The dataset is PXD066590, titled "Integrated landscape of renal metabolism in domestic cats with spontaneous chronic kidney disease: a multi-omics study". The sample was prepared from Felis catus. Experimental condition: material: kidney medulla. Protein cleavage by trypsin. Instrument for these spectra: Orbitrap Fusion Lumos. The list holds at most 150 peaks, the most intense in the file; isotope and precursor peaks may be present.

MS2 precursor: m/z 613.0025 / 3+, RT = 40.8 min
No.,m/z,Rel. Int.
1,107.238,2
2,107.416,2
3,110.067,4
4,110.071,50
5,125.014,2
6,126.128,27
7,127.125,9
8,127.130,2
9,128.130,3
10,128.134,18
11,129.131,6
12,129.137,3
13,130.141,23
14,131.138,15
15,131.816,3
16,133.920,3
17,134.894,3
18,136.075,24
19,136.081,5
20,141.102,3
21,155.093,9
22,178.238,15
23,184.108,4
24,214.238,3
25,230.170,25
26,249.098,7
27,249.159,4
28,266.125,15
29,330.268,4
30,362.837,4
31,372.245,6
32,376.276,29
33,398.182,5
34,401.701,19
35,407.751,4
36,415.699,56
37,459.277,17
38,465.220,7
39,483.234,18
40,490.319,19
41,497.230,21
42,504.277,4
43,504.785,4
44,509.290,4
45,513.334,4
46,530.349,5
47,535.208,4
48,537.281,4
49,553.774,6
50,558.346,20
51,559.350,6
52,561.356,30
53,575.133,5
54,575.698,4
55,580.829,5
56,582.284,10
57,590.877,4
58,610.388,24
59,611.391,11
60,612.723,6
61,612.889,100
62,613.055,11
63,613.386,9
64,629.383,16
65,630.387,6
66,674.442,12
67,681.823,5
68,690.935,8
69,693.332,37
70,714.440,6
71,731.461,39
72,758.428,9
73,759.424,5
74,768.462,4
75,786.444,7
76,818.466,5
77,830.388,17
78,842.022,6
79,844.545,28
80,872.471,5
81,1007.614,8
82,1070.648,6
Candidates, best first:
1. HQAQIDHYLGLANK[TMT6plex] 0.99
Modified residues: a TMT 6/10/11-plex tag on K14; Elemental formula: C79[13C]4H130N23[15N]O23; Theoretical neutral mass: 1835.9845 Da; Share of listed intensity explained: 56%; Protein: Reticulon (RTN4, A0ABI7VS56); Species: Felis catus; Observed mass: 1835.986 Da
Peak assignments: y1 376.276, y2 490.319, y3 561.356, y4 674.442, y5 731.461, y6 844.545, y7 1007.614, y12++ 786.444, b2 266.125, b4 465.220, b6 693.332, b7 830.388, b7++ 415.699, b8++ 497.230, b9++ 553.774, b10++ 582.284, y5-NH3 714.440, b2-NH3 249.098, imm H 110.071, imm Y 136.075, tag ion 230.170, reporter 126.128, reporter 127.125, reporter 127.130, reporter 128.130, reporter 128.134, reporter 129.131, reporter 129.137, reporter 130.141, reporter 131.138